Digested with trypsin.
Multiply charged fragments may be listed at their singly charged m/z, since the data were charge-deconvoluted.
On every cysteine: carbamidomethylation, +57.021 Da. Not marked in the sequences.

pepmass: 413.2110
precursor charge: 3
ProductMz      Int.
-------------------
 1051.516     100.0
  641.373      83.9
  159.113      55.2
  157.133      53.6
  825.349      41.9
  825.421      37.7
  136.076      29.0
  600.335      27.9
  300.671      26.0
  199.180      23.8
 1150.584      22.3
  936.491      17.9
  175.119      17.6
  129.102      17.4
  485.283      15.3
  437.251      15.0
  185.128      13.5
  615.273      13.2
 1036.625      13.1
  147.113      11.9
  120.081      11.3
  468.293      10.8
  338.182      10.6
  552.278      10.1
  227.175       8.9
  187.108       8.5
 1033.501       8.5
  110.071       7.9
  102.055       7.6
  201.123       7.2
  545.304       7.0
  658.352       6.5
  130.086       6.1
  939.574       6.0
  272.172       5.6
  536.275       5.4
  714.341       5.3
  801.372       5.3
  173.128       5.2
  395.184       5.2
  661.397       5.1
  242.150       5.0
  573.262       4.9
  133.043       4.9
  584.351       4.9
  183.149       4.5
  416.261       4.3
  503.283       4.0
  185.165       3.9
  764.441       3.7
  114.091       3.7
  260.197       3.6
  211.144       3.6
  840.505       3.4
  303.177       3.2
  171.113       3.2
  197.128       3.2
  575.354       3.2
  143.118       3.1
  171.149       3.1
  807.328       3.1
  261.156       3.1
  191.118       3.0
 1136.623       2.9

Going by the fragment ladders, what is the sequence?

At charge 3+, a precursor m/z of 413.2110 gives a neutral mass of 1236.611 Da.

The y series is read from the C-terminus and starts from water plus a proton (19.018):
y1 175.119: +156.101 = R
y2 338.182: +163.063 = Y
y3 437.251: +99.069 = V
y4 552.278: +115.027 = D
y ion 936.491: +384.213 = residues left unassigned
y ion 1051.516: +115.025 = D
y ion 1150.584: +99.068 = V
From the end of the y ladder to the whole peptide (MH+): 87.03 = S

b series from the N-terminal end, starting value H+ (1.007):
b2 187.108: +186.101 = perhaps S + V (order unknown)
b ion 573.262: +386.154 = residues left unassigned
b ion 801.372: +228.110 = perhaps D + L/I, or E + V, or M + P (order unknown)
Last b ion to MH+ minus water: 418.24 = residues left unassigned

b 573.262 plus y 936.491 differs from the neutral mass plus two protons by 271.13 = perhaps D + R (order unknown)
b 573.262 plus y 552.278 differs from the neutral mass plus two protons by 113.09 = L/I

Combined: SVD<gap 271.13>LDVYR. These steps give only the mass of each gap. Any L could be I.

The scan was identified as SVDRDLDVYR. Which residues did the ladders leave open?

Gap 271.13 -> RD (271.128)
Calculated mass 1236.610 Da; observed 1236.611 Da.

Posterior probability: 99%
Peaks accounted for: 175.119 y1; 338.182 y2; 437.251 y3; 552.278 y4; 936.491 y7; 1051.516 y8; 1150.584 y9; 187.108 b2; 573.262 b5; 801.372 b7; 1033.501 y8-H2O; 159.113 a2; 136.076 imm. Y